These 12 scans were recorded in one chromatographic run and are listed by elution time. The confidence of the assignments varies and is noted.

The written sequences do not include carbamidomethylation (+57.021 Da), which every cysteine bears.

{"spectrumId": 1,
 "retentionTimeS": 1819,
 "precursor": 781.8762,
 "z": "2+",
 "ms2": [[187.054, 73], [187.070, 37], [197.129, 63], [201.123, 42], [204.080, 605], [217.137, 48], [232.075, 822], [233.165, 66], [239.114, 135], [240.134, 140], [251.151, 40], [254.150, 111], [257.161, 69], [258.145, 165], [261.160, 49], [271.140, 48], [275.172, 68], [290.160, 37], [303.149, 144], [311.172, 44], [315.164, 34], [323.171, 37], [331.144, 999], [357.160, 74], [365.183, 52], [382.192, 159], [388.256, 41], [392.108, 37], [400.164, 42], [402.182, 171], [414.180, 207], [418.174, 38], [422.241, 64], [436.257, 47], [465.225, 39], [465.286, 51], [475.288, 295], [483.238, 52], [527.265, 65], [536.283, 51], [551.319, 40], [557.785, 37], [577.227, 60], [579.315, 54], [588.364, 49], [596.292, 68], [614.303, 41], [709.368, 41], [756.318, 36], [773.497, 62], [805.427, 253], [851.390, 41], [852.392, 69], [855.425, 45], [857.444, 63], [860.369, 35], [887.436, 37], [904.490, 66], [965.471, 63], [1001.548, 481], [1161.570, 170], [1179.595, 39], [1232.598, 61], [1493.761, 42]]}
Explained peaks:
- 197.129: int(PV)
- 201.123: int(IS)
- 204.080: a2
- 232.075: b2
- 254.150: int(PVG)
- 257.161: y2-H2O
- 258.145: y2-NH3
- 275.172: y2
- 303.149: a3
- 331.144: b3
- 357.160: int(CPV)
- 388.256: y3
- 402.182: b4
- 414.180: int(CPVG)
- 418.174: int(GCIS)
- 475.288: y4
- 527.265: int(PVGCI)
- 805.427: y7
- 904.490: y8
- 1001.548: y9
- 1161.570: y10
Plausible peptides:
1. CAVACPVGCISLQK - 99%
PTMs: only the fixed ones; Backbone bonds with an ion: 9 of 13; Specificity: one end was not made by the enzyme

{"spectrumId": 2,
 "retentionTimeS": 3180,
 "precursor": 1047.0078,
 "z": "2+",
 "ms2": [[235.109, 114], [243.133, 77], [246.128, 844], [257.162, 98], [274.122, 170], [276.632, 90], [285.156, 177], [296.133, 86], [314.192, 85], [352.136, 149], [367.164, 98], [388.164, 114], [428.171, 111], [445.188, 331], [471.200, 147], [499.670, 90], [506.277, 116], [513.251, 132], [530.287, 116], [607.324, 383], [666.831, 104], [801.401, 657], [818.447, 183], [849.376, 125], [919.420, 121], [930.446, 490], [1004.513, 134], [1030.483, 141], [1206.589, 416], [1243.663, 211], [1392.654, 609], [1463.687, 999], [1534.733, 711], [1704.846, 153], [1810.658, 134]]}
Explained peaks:
- 243.133: int(LE)
- 246.128: a2
- 274.122: b2
- 285.156: int(LNG)
- 296.133: int(GHT)
- 388.164: b3
- 445.188: b4
- 506.277: y4
- 607.324: y5
- 801.401: y7
- 930.446: y8
- 1206.589: y10
- 1392.654: y12
- 1463.687: y13
- 1534.733: y14
- 1704.846: y16
Plausible peptides:
1. CLNGLAAGEYLEGHTSMIR picked at isotope +1 - 99%
PTMs: only the fixed ones; Backbone bonds with an ion: 11 of 18

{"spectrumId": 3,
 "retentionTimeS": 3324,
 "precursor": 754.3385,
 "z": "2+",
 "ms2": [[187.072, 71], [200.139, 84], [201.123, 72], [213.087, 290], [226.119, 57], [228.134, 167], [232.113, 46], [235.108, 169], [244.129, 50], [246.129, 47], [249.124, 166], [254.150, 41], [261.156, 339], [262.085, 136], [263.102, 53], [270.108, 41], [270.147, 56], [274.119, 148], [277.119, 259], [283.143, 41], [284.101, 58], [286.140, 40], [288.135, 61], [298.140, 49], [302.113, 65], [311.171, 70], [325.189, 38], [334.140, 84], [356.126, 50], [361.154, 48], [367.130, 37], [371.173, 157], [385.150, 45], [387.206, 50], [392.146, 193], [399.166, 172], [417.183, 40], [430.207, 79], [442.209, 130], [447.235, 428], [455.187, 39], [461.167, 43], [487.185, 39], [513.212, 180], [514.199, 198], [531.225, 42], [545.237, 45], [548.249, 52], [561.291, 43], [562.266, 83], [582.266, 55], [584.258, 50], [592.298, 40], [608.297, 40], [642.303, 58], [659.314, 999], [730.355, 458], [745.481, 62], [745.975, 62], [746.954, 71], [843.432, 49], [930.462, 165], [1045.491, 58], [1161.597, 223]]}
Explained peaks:
- 187.072: b2
- 244.129: y2-NH3
- 261.156: y2
- 334.140: b3
- 392.146: int(DFE)
- 399.166: int(PDW)
- 430.207: y3-NH3
- 447.235: y3
- 513.212: int(PDWN)
- 545.237: y4-NH3
- 562.266: y4
- 659.314: y5
- 730.355: y6
- 843.432: y7
- 930.462: y8
- 1045.491: y9
Plausible peptides:
1. ADFEDSLAPDWNK - 99%
PTMs: none; Backbone bonds with an ion: 10 of 12; Specificity: one end was not made by the enzyme

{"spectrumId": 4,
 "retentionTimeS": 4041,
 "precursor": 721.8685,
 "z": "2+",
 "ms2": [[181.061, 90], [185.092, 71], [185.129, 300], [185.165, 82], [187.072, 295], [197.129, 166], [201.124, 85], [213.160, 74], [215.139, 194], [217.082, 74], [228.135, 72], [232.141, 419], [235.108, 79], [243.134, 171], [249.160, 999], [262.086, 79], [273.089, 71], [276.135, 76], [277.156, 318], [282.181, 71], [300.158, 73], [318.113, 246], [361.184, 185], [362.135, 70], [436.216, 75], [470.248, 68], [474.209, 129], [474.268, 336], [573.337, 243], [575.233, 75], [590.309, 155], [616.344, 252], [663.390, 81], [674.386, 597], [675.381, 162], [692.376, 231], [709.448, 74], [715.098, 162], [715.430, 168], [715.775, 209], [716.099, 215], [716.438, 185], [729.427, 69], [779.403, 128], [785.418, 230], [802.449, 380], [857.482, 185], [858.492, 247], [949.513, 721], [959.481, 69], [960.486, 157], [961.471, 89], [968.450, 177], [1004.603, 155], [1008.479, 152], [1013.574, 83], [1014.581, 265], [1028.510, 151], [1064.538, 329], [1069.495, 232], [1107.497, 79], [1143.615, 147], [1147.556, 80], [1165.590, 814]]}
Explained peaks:
- 185.165: int(VL-CO)
- 187.072: int(EG)
- 201.124: int(TV)
- 213.160: int(VL)
- 215.139: int(LE-CO)
- 217.082: int(TD)
- 232.141: y2
- 243.134: int(LE)
- 249.160: a2
- 276.135: int(FQ)
- 277.156: b2
- 300.158: int(LEG)
- 361.184: y3
- 474.268: y4
- 573.337: y5
- 674.386: y6
- 785.418: y7-NH3
- 802.449: y7
- 949.513: y8
- 1064.538: y9
- 1165.590: y10
Plausible peptides:
1. LYTDFQTVLEGR picked at isotope +1 - 99%
PTMs: none; Backbone bonds with an ion: 9 of 11

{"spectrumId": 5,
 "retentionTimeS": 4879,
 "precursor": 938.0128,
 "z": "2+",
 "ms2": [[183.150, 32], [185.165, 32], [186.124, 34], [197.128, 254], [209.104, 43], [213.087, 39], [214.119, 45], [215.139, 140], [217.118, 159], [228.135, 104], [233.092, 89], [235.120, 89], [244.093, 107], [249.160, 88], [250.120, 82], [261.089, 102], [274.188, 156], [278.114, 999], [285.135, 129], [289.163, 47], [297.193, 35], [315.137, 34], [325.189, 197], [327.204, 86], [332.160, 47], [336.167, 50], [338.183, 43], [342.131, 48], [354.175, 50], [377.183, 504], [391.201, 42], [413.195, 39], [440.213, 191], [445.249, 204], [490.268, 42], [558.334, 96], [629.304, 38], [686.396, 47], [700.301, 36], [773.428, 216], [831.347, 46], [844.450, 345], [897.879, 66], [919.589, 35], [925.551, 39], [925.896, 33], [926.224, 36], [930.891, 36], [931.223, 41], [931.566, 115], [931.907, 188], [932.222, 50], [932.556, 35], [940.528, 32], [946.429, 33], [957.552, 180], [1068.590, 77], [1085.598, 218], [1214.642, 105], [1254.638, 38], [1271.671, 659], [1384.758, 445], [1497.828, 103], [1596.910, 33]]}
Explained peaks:
- 186.124: int(NV-CO)
- 214.119: int(NV)
- 250.120: a2
- 261.089: b2-NH3
- 278.114: b2
- 289.163: y2
- 327.204: int(NVI)
- 377.183: b3
- 445.249: y4
- 490.268: b4
- 558.334: y5
- 686.396: y6
- 773.428: y7
- 940.528: y9-NH3
- 957.552: y9
- 1068.590: y10-NH3
- 1085.598: y10
- 1214.642: y11
- 1254.638: y12-NH3
- 1271.671: y12
- 1384.758: y13
- 1497.828: y14
- 1596.910: y15
Plausible peptides:
1. YNVILGEQLASQLGVNR picked at isotope +1 - 99%
PTMs: none; Backbone bonds with an ion: 12 of 16

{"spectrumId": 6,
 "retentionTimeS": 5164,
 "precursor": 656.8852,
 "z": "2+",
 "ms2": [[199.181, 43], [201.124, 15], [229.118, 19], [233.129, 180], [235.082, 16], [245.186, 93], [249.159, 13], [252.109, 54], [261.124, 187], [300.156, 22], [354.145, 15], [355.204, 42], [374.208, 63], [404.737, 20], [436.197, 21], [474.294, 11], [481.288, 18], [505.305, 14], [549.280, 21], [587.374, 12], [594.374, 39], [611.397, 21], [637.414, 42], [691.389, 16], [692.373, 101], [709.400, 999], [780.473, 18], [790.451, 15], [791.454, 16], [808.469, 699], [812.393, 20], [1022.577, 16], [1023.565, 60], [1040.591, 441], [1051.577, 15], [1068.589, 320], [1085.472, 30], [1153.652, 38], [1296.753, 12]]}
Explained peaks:
- 201.124: int(LD-CO)
- 229.118: int(LD)
- 233.129: int(PY-CO)
- 245.186: y2
- 261.124: int(PY)
- 355.204: b6^2
- 374.208: int(PYL)
- 404.737: b7^2
- 481.288: b4
- 505.305: y4
- 594.374: b5
- 691.389: b6-H2O
- 692.373: b6-NH3
- 709.400: b6
- 780.473: a7
- 790.451: b7-H2O
- 808.469: b7
- 1040.591: a9
- 1068.589: b9
Plausible peptides:
1. RPQVLDVPYLL - 99%
PTMs: none; Backbone bonds with an ion: 5 of 10; Specificity: one end was not made by the enzyme

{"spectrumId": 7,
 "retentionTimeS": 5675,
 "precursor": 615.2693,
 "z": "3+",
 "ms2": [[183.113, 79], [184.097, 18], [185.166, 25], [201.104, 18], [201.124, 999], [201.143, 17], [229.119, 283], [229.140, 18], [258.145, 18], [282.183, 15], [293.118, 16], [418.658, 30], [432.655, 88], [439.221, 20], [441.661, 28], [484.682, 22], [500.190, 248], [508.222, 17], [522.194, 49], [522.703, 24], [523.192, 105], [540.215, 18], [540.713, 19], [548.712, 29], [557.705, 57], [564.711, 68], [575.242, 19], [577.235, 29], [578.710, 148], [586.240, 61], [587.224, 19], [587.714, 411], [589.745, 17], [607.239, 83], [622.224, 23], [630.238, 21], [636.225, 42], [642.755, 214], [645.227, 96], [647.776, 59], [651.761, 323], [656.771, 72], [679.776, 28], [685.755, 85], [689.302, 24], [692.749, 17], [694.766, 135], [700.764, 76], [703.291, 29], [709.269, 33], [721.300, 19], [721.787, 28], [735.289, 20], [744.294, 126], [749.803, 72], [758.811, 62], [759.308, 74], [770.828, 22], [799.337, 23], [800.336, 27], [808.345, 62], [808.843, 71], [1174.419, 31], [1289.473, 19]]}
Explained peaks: no ion series assigned
Plausible peptides: not identified

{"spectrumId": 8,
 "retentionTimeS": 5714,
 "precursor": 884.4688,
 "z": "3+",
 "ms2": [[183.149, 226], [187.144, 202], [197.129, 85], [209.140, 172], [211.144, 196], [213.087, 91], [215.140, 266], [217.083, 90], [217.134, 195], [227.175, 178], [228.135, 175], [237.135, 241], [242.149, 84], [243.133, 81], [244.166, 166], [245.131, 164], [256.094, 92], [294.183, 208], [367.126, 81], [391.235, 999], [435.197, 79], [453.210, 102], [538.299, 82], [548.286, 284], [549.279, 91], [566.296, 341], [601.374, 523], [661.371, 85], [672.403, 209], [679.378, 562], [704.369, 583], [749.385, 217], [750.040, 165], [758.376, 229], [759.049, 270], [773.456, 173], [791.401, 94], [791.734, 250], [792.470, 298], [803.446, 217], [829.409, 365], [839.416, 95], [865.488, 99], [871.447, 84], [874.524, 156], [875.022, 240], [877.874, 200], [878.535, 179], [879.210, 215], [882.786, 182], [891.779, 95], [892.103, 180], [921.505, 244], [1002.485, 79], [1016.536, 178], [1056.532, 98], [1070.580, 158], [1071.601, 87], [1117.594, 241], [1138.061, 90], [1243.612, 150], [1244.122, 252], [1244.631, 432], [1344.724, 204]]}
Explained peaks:
- 183.149: int(PL-CO)
- 187.144: int(TI-CO)
- 197.129: int(TI-H2O)
- 209.140: a2
- 211.144: int(PL)
- 215.140: int(TI)
- 217.083: int(DT)
- 217.134: int(PF-CO)
- 227.175: int(IL)
- 228.135: int(LN)
- 237.135: b2
- 243.133: int(LE)
- 245.131: int(PF)
- 294.183: y2
- 391.235: y3
- 435.197: b4-H2O
- 453.210: b4
- 538.299: a5
- 548.286: b5-H2O
- 566.296: b5
- 601.374: y5
- 661.371: b6-H2O
- 672.403: y6
- 679.378: b6
- 773.456: y7
- 792.470: b7
- 921.505: b8
- 1016.536: y9
- 1117.594: y10
- 1244.631: b23-NH3^2
- 1344.724: y12
Plausible peptides:
1. HVDTILLEN[Deamidated]GTLNLTDQTAPLPFK - 85%
PTMs: deamidation on N9; Backbone bonds with an ion: 14 of 23

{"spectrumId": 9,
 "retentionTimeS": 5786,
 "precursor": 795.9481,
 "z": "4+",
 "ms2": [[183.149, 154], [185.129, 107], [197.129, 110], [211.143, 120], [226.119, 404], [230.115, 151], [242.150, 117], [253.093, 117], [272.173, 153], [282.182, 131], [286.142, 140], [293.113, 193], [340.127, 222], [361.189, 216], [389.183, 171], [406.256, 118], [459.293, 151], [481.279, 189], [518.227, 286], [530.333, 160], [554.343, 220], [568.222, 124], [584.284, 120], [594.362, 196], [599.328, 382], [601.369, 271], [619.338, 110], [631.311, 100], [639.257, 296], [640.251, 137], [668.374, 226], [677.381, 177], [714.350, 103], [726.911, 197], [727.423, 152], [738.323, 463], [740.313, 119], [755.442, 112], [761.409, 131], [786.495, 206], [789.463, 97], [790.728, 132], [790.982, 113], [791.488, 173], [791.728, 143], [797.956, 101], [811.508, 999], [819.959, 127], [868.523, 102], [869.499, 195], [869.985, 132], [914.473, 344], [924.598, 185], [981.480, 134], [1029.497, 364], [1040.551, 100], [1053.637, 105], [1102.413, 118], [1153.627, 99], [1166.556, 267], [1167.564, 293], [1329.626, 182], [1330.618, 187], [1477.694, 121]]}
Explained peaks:
- 226.119: int(PGA)
- 242.150: int(GAL)
- 282.182: int(PLA)
- 389.183: int(PGAY)
- 406.256: y9^2
- 459.293: y5
- 481.279: int(PLAAGA)
- 518.227: int(PGAYE)
- 530.333: y6
- 554.343: b5
- 601.369: y7
- 619.338: b11-NH3^2
- 631.311: int(PGAYEL)
- 668.374: b12-H2O^2
- 677.381: b12^2
- 726.911: b13^2
- 811.508: y9
- 819.959: b14^2
- 869.499: b15^2
- 924.598: y10
- 1040.551: b9
- 1053.637: y11
- 1153.627: b10
Plausible peptides:
1. RIGQVKDENITVVWVPGAYELPLAAGALAK picked at isotope +2 - 90%
PTMs: none; Backbone bonds with an ion: 13 of 29

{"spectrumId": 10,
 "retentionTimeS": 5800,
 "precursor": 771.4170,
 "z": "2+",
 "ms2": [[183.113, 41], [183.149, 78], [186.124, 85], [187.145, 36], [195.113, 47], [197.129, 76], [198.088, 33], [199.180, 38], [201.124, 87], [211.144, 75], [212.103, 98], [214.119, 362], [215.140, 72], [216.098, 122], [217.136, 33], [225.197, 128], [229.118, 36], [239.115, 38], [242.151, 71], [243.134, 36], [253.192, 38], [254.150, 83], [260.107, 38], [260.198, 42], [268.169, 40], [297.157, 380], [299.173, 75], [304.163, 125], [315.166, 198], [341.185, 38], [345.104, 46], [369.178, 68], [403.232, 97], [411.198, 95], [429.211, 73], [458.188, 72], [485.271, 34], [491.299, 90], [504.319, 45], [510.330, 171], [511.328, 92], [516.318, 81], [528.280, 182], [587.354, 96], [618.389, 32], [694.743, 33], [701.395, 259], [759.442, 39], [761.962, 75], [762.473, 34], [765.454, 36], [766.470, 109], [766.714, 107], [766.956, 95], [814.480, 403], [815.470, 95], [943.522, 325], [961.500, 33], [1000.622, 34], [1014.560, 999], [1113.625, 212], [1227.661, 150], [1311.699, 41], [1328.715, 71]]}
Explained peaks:
- 183.113: int(VT-H2O)
- 186.124: a2
- 198.088: int(TN-H2O)
- 201.124: int(VT)
- 214.119: b2
- 215.140: int(EL-CO)
- 216.098: int(TN)
- 229.118: int(VE)
- 243.134: int(EL)
- 297.157: b3-H2O
- 299.173: int(LNA)
- 304.163: y2
- 315.166: b3
- 403.232: y3
- 411.198: b4-H2O
- 429.211: b4
- 516.318: y4
- 528.280: b5
- 587.354: y5
- 701.395: y6
- 814.480: y7
- 943.522: y8
- 1014.560: y9
- 1113.625: y10
- 1227.661: y11
- 1311.699: y12-NH3
- 1328.715: y12
Plausible peptides:
1. [Carbamyl]-AVTNVAELNALVER - 85%
PTMs: carbamylation on the N-terminus; Backbone bonds with an ion: 11 of 13

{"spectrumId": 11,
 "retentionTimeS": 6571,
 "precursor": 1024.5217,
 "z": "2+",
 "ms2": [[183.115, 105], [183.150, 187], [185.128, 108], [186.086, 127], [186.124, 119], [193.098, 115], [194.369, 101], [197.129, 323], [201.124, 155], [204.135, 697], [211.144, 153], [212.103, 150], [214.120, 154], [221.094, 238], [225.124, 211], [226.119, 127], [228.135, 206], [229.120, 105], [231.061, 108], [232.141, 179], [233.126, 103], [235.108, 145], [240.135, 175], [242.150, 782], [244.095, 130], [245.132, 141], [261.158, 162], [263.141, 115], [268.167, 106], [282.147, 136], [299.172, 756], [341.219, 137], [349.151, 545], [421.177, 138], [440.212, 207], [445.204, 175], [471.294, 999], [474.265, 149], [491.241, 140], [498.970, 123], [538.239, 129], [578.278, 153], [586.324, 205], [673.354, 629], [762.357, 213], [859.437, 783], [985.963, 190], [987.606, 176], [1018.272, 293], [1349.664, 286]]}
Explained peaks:
- 183.150: int(PL-CO)
- 186.086: int(QG)
- 186.124: y2-H2O
- 201.124: int(DL-CO)
- 204.135: y2
- 211.144: int(PL)
- 225.124: b2-NH3
- 229.120: int(DL)
- 242.150: b2
- 263.141: int(VY)
- 268.167: int(GPL)
- 282.147: b3-NH3
- 299.172: b3
- 471.294: y5
- 586.324: y6
- 673.354: y7
- 859.437: y8
Plausible peptides:
1. IQGVDSVYDLVWSDGPLGK - 90%
PTMs: none; Backbone bonds with an ion: 7 of 18; Specificity: one end was not made by the enzyme

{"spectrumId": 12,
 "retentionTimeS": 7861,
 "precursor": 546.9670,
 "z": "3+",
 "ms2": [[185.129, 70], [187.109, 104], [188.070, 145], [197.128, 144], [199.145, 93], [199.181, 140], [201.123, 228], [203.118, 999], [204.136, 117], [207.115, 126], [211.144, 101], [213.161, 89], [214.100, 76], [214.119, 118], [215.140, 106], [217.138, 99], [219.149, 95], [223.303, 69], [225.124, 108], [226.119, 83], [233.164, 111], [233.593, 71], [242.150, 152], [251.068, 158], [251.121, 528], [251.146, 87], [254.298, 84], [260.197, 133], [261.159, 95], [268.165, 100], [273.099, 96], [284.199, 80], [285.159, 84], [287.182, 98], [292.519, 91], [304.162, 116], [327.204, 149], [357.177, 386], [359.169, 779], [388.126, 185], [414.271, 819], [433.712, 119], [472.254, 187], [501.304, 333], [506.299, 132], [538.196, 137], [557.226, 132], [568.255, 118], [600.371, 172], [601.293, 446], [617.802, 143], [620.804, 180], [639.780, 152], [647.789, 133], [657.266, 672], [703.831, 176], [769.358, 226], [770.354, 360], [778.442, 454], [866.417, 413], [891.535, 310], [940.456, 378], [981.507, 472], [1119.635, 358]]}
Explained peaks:
- 242.150: y5-H2O^2
- 251.121: a2
- 260.197: y2
- 268.165: int(PGL)
- 284.199: int(LLG)
- 414.271: y4
- 501.304: y5
- 600.371: y6
- 657.266: b5
- 770.354: b6
- 866.417: b7-NH3
- 940.456: b8
- 1119.635: y11
Plausible peptides:
1. FMLQDLLGVVSPGLK with a sodium ion in place of a proton (+21.982 Da) (unlocalised) - 90%

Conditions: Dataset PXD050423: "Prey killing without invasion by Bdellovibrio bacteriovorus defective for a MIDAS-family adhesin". Conditions of this sample: organism: Escherichia coli prey with Bdellovibrio bacteriovorus predator; strain: B. bacteriovorus HD100 Δbd0875 on E. coli S17-1; material: empty bdelloplasts enriched by Percoll gradient; genotype: predator deletion of bd0875 (MIDAS adhesin). The digesting enzyme was trypsin. Instrument: Q Exactive, HCD.